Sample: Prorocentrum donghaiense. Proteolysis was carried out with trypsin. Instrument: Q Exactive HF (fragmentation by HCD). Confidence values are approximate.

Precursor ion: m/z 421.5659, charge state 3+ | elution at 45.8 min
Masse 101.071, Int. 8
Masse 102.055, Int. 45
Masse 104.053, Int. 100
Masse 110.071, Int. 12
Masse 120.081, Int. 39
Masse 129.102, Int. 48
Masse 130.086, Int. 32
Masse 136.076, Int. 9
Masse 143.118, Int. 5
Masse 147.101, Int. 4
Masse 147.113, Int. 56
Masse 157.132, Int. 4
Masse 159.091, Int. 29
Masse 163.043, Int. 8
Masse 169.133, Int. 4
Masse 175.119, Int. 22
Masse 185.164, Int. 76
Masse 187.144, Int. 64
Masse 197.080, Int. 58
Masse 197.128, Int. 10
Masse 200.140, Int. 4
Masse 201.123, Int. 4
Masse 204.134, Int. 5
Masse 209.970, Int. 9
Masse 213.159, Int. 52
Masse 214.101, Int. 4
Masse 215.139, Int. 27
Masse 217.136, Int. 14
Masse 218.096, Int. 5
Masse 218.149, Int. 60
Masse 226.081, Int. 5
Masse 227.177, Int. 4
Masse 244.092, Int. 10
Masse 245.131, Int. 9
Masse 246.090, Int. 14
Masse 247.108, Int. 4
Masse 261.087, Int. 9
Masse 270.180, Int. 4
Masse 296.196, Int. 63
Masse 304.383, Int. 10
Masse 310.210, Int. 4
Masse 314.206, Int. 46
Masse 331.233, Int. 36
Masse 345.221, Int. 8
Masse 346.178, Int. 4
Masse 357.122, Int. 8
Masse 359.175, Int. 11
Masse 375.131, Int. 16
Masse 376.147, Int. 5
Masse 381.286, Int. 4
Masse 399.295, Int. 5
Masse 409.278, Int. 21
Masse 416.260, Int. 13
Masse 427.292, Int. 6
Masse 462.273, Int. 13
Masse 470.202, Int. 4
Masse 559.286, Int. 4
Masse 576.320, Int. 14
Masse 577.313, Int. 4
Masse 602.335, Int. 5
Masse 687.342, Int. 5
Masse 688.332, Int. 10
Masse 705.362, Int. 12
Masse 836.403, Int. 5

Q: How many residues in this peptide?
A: Residues: 11.

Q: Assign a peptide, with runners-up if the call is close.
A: VITLMENMLAK
Certainty: firm

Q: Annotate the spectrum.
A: 104.053 is immonium M, 185.164 is a2, 187.144 is internal IT-CO, 296.196 is b3-H2O, 218.149 is y2, 147.113 is y1, 213.159 is b2, 129.102 is y1-H2O, 314.206 is b3, 102.055 is immonium E, 331.233 is y3, 130.086 is y1-NH3, 215.139 is internal IT, 409.278 is b4-H2O, 375.131 is internal MEN, 246.090 is internal NM, 576.320 is y5, 217.136 is internal LM-CO, 462.273 is y4, 705.362 is y6, 359.175 is internal NML, 197.128 is internal IT-H2O, 244.092 is internal EN, 688.332 is y6-NH3, 245.131 is internal LM, 357.122 is internal MEN-H2O, 427.292 is b4, 836.403 is y7, 399.295 is a4, 218.096 is internal NM-CO, 687.342 is y6-H2O, 226.081 is internal EN-H2O, 200.140 is y2-H2O, 559.286 is y5-NH3, 201.123 is y2-NH3, 346.178 is internal TLM

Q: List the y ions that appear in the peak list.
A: y1, y2, y3, y4, y5, y6 and y7.

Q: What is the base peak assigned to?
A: What appears at m/z 104.053 is immonium M, namely the immonium ion of methionine.

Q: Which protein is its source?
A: Uncharacterized protein (PCOR1329_LOCUS75541, A0ABN9XD13, Prorocentrum cordatum), residues 57 to 67.